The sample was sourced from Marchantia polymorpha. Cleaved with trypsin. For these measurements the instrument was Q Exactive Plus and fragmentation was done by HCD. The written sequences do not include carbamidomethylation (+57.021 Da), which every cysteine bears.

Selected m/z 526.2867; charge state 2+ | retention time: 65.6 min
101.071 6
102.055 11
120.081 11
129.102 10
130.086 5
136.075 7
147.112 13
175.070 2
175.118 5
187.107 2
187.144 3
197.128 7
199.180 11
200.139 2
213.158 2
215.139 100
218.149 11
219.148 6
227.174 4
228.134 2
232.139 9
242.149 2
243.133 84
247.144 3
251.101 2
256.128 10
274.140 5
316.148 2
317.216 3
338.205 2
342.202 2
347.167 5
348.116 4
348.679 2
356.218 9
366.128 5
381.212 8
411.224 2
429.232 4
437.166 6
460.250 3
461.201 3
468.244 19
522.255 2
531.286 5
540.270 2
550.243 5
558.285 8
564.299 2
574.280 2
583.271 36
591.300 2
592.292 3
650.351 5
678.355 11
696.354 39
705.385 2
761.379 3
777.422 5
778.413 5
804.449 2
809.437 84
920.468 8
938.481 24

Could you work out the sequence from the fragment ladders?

At charge 2+, a precursor m/z of 526.2867 gives a neutral mass of 1050.559 Da.

For the y series, read from the C-terminus and start from water plus a proton (19.018):
y1 147.112: +128.094 = K
y2 218.149: +71.037 = A
y3 381.212: +163.063 = Y
y4 468.244: +87.032 = S
y5 583.271: +115.027 = D
y6 696.354: +113.083 = L/I
y7 809.437: +113.083 = L/I
y8 938.481: +129.044 = E
From the last y ion to the intact peptide (MH+): 113.09 = L/I

From a start of one proton (1.007), the b ions read from the N-terminal end:
b2 243.133: +242.126 = a mass that would fit E + L/I, or K + N
b3 356.218: +113.085 = L/I

LELIDSYAK is the matched peptide, and its calculated mass is 1050.560 Da. The ladders do not distinguish L from I.

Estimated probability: 99%
Ion assignments:
102.055 immonium E
129.102 y1-H2O
130.086 y1-NH3
136.075 immonium Y
147.112 y1
199.180 internal LI-CO
200.139 y2-H2O
215.139 a2
218.149 y2
227.174 internal LI
243.133 b2
251.101 internal SY
316.148 internal IDS
338.205 b3-H2O
342.202 internal LID
348.116 internal DSY-H2O
348.679 y6²⁺
356.218 b3
366.128 internal DSY
381.212 y3
429.232 internal LIDS
437.166 internal DSYA
468.244 y4
583.271 y5
696.354 y6
809.437 y7
920.468 y8-H2O
938.481 y8